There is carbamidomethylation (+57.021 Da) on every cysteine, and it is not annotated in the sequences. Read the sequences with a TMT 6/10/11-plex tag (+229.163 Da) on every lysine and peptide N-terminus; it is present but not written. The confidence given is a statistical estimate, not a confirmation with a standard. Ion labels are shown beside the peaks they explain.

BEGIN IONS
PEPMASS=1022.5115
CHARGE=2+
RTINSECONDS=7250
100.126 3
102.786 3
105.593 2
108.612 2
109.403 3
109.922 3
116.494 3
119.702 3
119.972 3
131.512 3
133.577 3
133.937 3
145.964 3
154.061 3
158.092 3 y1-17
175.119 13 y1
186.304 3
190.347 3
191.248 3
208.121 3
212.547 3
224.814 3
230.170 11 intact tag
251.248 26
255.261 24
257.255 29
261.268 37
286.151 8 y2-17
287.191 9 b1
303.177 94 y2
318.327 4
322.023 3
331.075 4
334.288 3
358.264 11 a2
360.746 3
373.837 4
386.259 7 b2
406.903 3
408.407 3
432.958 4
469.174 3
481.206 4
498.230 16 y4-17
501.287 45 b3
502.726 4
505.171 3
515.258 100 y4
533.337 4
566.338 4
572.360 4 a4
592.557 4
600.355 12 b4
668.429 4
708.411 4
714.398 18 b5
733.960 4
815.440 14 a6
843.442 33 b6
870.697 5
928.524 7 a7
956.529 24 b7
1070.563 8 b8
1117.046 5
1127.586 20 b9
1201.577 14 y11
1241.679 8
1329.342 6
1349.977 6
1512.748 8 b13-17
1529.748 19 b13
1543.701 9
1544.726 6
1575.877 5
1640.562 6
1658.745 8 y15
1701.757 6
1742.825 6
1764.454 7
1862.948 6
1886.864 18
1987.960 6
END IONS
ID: GVDVNELNGISSDPDQR
Match confidence: firm, 99%
Mods: only the fixed ones; Mass error: +0.6 ppm; Bonds covered: 12 of 16; Protein: VWFA domain-containing protein (MGAL_10B052808, A0A8B6CB10); Residues: 190-206; Species: Mytilus galloprovincialis; Precursor neutral mass: 2043.008 Da; Stretches of unproven order: I10-D13, P14-D15

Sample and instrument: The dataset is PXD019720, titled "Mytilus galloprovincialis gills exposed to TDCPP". Sample source (organism): Mytilus galloprovincialis. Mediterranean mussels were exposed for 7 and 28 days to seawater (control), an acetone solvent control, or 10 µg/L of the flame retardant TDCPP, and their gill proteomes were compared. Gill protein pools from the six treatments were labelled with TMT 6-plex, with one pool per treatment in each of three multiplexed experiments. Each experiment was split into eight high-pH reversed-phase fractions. Digested with trypsin. Instrument for these spectra: LTQ Orbitrap Elite.